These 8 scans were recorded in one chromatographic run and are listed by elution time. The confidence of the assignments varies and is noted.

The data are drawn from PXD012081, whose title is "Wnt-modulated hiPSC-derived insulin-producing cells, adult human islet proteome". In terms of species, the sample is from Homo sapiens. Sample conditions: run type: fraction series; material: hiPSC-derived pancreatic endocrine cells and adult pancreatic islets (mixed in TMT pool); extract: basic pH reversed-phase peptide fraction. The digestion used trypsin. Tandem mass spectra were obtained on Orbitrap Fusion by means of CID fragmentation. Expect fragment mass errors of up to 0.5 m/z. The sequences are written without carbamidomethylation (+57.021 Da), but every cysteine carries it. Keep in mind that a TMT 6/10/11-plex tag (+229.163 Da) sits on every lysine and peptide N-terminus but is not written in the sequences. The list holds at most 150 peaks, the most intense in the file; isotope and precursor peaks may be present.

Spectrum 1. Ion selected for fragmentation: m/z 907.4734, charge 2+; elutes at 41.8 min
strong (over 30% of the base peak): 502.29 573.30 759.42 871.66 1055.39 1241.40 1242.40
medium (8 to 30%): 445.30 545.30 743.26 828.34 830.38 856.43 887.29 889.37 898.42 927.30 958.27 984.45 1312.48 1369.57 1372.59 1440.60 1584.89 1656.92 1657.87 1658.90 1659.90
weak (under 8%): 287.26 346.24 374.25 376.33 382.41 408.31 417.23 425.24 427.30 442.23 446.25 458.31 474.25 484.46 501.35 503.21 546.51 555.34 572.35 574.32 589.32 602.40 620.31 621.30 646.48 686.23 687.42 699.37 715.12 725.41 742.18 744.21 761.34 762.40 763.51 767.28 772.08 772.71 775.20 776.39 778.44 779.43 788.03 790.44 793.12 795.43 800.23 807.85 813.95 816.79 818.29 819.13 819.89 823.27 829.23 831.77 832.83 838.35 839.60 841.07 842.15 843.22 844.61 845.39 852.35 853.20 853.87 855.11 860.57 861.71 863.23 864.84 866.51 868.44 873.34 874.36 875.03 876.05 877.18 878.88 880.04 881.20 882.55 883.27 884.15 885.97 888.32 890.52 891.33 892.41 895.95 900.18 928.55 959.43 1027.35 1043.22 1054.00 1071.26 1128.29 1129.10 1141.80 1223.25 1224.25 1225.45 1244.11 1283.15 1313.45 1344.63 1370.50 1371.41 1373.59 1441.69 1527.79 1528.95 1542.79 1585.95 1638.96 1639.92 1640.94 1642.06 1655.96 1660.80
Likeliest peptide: GSAGAP(ox)GIAGAP(ox)GFP(ox)GPR
Est. probability: 0.70
Runners-up: another sequence or form [0.30]
Observed mass: 1812.932 Da
Labelled peaks:
* 1241.40 = y(13)
* 573.30 = b(5)
* 759.42 = y(7)
* 502.29 = b(4)
* 1055.39 = b(11)
* 1242.40 = y(13) M+1
* 958.27 = y(10)
* 856.43 = b(8)
* 545.30 = a(5)
* 887.29 = y(9)
* 1369.57 = y(15)
* 1372.59 = b(14)
* 927.30 = b(9)
* 898.42 = p-H2O^2
* 445.30 = b(3)
* 984.45 = b(10)
* 743.26 = b(7)
* 1440.60 = y(16)
* 830.38 = y(8)
* 1312.48 = y(14)
* 828.34 = a(8)
* 374.25 = b(2)
* 442.23 = y(4)
* 425.24 = y(4)-NH3
* 1370.50 = y(15) M+1
* 417.23 = a(3)
* 1527.79 = y(17)
* 346.24 = a(2)
* 742.18 = y(7)-NH3
* 1128.29 = y(12)
* 1344.63 = a(14)
* 574.32 = b(5) M+1
* 1225.45 = b(13)
* 503.21 = b(4) M+1
* 959.43 = y(10) M+1
* 1071.26 = y(11)
* 1373.59 = b(14) M+1
* 888.32 = y(9) M+1
* 1528.95 = y(17) M+1
* 838.35 = b(8)-H2O
* 1441.69 = y(16) M+1
* 1313.45 = y(14) M+1
* 1129.10 = y(12) M+1
* 446.25 = b(3) M+1
* 744.21 = b(7) M+1

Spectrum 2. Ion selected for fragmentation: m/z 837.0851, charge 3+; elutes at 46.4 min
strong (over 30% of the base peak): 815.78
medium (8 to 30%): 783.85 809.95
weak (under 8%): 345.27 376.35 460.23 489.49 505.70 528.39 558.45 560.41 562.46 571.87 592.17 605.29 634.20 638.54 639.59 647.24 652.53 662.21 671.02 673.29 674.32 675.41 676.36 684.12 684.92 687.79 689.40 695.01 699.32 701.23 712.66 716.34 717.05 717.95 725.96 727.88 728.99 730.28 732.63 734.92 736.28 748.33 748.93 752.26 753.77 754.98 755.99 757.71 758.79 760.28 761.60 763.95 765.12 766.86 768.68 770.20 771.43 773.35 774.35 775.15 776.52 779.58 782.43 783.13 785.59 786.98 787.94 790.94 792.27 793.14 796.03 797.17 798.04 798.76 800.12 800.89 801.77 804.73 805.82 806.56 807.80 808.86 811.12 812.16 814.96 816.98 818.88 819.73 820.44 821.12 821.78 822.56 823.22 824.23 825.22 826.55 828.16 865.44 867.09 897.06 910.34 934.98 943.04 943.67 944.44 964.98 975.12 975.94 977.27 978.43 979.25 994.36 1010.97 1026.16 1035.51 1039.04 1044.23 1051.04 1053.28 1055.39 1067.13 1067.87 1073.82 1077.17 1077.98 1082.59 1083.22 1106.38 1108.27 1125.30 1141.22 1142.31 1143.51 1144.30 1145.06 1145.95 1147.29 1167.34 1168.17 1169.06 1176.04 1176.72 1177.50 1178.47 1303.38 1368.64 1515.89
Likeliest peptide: DNTRPGANSPEM(ox)W(diox)SEAIK
Est. probability: 0.35
Runners-up: another sequence or form [0.65]
Observed mass: 2508.233 Da
Labelled peaks:
* 776.52 = y(5)
* 376.35 = y(1)

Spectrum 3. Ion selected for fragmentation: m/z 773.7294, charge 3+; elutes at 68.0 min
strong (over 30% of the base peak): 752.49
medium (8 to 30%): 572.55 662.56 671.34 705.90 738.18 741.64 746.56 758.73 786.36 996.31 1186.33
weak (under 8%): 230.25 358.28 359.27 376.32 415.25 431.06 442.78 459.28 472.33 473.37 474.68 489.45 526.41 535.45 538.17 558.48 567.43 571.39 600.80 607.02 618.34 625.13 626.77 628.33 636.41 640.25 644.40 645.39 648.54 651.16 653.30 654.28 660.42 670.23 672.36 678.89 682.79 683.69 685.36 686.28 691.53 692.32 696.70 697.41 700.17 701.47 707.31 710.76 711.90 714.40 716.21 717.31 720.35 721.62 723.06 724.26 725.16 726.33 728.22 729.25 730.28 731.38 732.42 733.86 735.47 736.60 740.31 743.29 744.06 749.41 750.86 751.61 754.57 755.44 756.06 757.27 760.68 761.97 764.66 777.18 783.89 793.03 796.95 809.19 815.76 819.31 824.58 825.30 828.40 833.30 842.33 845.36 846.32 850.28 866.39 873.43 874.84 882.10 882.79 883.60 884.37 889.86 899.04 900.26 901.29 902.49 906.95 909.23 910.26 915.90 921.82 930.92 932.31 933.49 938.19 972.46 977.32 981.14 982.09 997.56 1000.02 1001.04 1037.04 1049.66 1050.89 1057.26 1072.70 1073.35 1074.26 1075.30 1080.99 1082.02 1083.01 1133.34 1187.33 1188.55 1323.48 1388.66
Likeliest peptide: QTPN(deam)DLTGEHSCIM(ox)LK
Est. probability: 0.98
Runners-up: none
Molecular formula: C92[13C]8H165N23[15N]2O33S2
Monoisotopic mass: 2318.1652 Da
Mass error: +0.5 ppm
Share of listed intensity explained: 24%
Protein match: RNA cytidine acetyltransferase (NAT10, Q9H0A0)
Protein positions: 735-750
Species: Homo sapiens
Observed mass: 2318.166 Da
Labelled peaks:
* 786.36 = b(5)
* 705.90 = b(11)^2
* 662.56 = b(10)^2
* 671.34 = b(4)
* 1186.33 = b(9)
* 758.73 = y(11)-H2O^2 or y(11)-NH3^2
* 996.31 = y(6)
* 842.33 = b(13)^2
* 376.32 = y(1)
* 749.41 = y(4)
* 636.41 = y(3)
* 489.45 = y(2)
* 915.90 = b(14)^2
* 930.92 = y(14)^2
* 1187.33 = b(9) M+1
* 660.42 = y(9)^2
* 459.28 = b(2)
* 672.36 = b(4) M+1
* 472.33 = y(2)-NH3

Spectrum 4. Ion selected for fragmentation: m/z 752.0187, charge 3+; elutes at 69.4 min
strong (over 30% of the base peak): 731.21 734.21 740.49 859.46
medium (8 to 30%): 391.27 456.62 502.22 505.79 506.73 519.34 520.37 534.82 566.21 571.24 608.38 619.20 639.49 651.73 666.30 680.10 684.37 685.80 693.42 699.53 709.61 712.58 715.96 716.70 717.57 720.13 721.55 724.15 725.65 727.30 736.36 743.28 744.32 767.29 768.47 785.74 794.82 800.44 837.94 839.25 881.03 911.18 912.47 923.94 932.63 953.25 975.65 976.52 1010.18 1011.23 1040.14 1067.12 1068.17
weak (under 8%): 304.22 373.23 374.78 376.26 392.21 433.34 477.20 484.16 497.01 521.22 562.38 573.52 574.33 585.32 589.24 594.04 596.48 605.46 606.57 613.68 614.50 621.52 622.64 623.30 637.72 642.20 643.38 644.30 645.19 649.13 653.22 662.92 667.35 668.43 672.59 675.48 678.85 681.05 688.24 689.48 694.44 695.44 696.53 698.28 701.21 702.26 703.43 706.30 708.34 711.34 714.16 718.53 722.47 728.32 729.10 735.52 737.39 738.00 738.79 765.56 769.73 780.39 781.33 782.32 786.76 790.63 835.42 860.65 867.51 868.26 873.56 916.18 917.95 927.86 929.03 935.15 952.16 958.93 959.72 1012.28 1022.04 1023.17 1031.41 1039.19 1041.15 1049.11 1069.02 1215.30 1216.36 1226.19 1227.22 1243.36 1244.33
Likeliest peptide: M(ox)AGN(deam)EYVGFSNATFQSER
Est. probability: 0.65
Runners-up: another sequence or form [0.35]
Observed mass: 2253.034 Da
Labelled peaks:
* 731.21 = b(5)-H2O
* 859.46 = b(14)-H2O^2
* 767.29 = y(6)
* 744.32 = b(12)^2 or y(13)-H2O^2
* 794.82 = b(13)^2
* 608.38 = b(9)^2
* 1011.23 = b(7)
* 912.47 = b(6)
* 651.73 = b(10)^2
* 519.34 = y(4)
* 666.30 = y(5)
* 502.22 = y(4)-NH3
* 391.27 = y(3)
* 932.63 = b(15)^2
* 667.35 = y(5) M+1
* 1012.28 = b(7) M+1
* 392.21 = y(3) M+1
* 304.22 = y(2)

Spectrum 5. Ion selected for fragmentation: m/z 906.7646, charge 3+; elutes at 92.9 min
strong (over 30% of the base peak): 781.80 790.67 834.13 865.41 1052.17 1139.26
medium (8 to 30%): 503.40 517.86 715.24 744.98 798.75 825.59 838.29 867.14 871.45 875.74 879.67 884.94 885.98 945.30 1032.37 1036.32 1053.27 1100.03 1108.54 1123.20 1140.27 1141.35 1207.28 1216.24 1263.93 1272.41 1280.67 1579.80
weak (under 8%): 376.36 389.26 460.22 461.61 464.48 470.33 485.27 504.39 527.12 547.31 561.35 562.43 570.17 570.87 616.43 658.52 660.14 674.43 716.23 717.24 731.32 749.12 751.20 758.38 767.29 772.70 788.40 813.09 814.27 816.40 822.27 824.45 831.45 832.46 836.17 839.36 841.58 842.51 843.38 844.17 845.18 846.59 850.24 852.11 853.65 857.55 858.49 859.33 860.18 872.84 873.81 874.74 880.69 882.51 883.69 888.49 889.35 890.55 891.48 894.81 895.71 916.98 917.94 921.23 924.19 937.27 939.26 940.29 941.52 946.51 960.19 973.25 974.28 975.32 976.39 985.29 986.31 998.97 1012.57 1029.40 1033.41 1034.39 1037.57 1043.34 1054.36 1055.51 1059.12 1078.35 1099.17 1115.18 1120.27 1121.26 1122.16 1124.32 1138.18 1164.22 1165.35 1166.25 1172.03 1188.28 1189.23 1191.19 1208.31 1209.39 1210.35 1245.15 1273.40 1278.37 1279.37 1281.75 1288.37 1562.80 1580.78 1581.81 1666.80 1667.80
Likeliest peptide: TCM(diox)IATISPGM(ox)ASCENTLNTLR
Est. probability: 0.55
Runners-up: TCM(diox)IATISP(ox)GMASCENTLNTLR [0.30]
Protein match: Kinesin-like protein KIF2A (KIF2A, O00139)
Protein positions: 524-545
Species: Homo sapiens
Observed mass: 2717.272 Da
Labelled peaks (top candidate):
* 790.67 = y(14)^2 or b(13)-H2O^2
* 834.13 = y(15)^2
* 1052.17 = b(7) or b(17)^2
* 1139.26 = b(8)
* 781.80 = y(14)-NH3^2 or y(14)-H2O^2
* 1140.27 = b(8) M+1
* 1216.24 = b(20)^2
* 1108.54 = b(18)^2
* 838.29 = b(5)
* 1207.28 = y(10)
* 879.67 = b(14)^2
* 1272.41 = b(21)^2
* 1208.31 = y(10) M+1
* 717.24 = y(6)
* 939.26 = b(6)
* 1278.37 = y(11)
* 960.19 = y(8)
* 1120.27 = y(9)
* 1279.37 = y(11) M+1
* 839.36 = b(5) M+1
* 940.29 = b(6) M+1

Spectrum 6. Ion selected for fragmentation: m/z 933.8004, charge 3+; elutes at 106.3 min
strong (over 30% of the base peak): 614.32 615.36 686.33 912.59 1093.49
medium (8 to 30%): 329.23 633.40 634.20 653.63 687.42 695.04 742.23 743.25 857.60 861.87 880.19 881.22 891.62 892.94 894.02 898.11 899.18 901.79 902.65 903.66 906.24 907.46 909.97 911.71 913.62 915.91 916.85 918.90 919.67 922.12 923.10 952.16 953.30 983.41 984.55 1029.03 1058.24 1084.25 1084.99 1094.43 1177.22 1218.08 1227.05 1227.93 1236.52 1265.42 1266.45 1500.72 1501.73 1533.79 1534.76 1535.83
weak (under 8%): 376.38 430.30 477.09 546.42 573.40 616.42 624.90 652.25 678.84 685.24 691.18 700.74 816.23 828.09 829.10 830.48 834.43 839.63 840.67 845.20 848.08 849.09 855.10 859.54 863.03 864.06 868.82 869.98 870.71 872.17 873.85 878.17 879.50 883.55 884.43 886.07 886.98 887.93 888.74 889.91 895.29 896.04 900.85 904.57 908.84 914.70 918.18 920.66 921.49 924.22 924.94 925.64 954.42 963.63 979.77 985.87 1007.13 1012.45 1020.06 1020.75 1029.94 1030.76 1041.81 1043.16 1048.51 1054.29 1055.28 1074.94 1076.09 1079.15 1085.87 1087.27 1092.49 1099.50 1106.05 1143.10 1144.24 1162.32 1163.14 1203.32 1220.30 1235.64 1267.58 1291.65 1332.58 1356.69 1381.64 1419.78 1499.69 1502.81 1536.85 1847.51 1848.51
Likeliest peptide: QQSLPSLCSTSDPDTPLGAPSTPGR at M+1
Est. probability: 0.85
Runners-up: another sequence or form [0.15]
Molecular formula: C114[13C]4H193N32[15N]O43S
Monoisotopic mass: 2797.3755 Da
Share of listed intensity explained: 26%
Protein match: Protein Shroom3 (SHROOM3, Q8TF72)
Protein positions: 1460-1484
Species: Homo sapiens
Observed mass: 2798.379 Da (M+1 peak)
Labelled peaks:
* 1093.49 = b(19)^2
* 614.32 = y(6)
* 615.36 = y(6) M+1
* 686.33 = b(4)
* 687.42 = b(4) M+1
* 1533.79 = b(12)
* 329.23 = y(3)
* 633.40 = y(13)^2
* 1084.25 = b(19)-H2O^2
* 742.23 = y(8)
* 1029.03 = b(17)^2
* 573.40 = b(3)
* 1235.64 = b(22)^2
* 430.30 = y(4)

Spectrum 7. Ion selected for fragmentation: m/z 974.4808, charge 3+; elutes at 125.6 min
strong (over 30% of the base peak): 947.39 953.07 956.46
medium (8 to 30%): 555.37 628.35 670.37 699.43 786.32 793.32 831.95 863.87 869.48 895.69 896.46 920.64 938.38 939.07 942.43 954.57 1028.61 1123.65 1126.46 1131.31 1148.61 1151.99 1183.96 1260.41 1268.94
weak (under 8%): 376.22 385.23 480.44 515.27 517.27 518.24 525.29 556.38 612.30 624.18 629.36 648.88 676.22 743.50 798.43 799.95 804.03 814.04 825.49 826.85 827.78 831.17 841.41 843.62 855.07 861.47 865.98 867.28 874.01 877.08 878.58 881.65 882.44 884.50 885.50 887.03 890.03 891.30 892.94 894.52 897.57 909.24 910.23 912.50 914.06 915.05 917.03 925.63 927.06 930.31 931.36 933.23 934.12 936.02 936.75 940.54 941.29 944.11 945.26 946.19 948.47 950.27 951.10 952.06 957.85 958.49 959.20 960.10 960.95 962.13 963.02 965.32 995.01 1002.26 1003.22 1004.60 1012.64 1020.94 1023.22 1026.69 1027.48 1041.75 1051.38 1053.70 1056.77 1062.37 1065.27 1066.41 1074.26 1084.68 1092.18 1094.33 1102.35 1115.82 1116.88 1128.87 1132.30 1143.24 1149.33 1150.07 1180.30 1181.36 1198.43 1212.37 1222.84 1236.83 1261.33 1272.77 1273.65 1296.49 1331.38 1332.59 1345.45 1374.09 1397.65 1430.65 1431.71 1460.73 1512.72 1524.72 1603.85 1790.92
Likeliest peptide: AM(ox)IDSGASGNFIDHEYVAQN(deam)GIPLR
Est. probability: 0.98
Runners-up: none
Molecular formula: C124[13C]4H198N33[15N]O42S
Monoisotopic mass: 2920.4228 Da
Mass error: -0.8 ppm
Share of listed intensity explained: 19%
Protein match: Retrotransposon-derived protein PEG10 (PEG10, Q86TG7)
Protein positions: 367-391
Species: Homo sapiens
Observed mass: 2920.421 Da
Labelled peaks:
* 1183.96 = b(20)^2
* 555.37 = y(5)
* 699.43 = y(12)^2
* 869.48 = y(8)
* 895.69 = b(15)^2
* 1131.31 = y(10) or b(10)-H2O
* 1268.94 = b(22)^2
* 1123.65 = y(21)^2
* 1126.46 = b(19)^2
* 670.37 = y(6)
* 1260.41 = y(11) or b(22)-H2O^2
* 1512.72 = y(13)
* 798.43 = y(7)
* 385.23 = y(3)
* 1524.72 = b(13)
* 1397.65 = y(12)
* 1790.92 = b(15)
* 556.38 = y(5) M+1

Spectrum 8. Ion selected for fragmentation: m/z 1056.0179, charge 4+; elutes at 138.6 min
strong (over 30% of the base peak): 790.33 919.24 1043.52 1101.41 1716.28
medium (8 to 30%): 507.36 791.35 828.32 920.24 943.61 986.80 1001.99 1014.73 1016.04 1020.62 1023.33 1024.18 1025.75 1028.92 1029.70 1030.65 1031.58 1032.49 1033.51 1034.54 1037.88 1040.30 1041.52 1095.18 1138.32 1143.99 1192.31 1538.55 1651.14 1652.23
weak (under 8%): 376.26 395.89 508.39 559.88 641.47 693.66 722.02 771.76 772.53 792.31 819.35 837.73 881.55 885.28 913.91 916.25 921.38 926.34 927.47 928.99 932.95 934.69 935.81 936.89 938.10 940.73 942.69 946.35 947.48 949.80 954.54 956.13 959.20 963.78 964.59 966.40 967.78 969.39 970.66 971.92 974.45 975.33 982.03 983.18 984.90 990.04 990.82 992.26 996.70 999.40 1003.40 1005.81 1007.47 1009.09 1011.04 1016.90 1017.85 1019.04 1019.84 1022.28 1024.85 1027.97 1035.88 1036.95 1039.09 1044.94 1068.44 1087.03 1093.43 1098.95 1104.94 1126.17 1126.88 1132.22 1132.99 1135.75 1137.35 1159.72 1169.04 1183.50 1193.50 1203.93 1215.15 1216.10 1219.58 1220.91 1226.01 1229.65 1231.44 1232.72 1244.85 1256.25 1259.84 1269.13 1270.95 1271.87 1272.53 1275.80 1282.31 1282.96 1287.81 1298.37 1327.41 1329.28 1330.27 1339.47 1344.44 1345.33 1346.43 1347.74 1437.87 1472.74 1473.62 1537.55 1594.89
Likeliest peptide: TKDSDIYCTLNDSNPSLCNSEAENIEPSVMK at M+2
Est. probability: 0.50
Runners-up: TKDSDIYCTLNDSNPSLCN(deam)SEAENIEPSVMK at M+1 [0.20]; TKDSDIYCTLNDSN(deam)PSLCNSEAENIEPSVMK at M+1 [0.15]; TKDSDIYCTLN(deam)DSNPSLCNSEAENIEPSVMK at M+1 [0.10]
Protein match: Histone-lysine N-methyltransferase SETD2 (SETD2, Q9BYW2)
Protein positions: 788-818
Species: Homo sapiens
Observed mass: 4220.042 Da (M+2 peak)
Labelled peaks (top candidate):
* 1101.41 = b(6)-NH3
* 1043.52 = b(14)^2
* 790.33 = y(5)
* 919.24 = y(6)
* 1192.31 = b(17)^2
* 920.24 = y(6) M+1
* 791.35 = y(5) M+1
* 1032.49 = y(7)
* 828.32 = b(10)^2
* 986.80 = b(13)^2
* 1651.14 = b(25)^2
* 507.36 = y(2)
* 376.26 = y(1)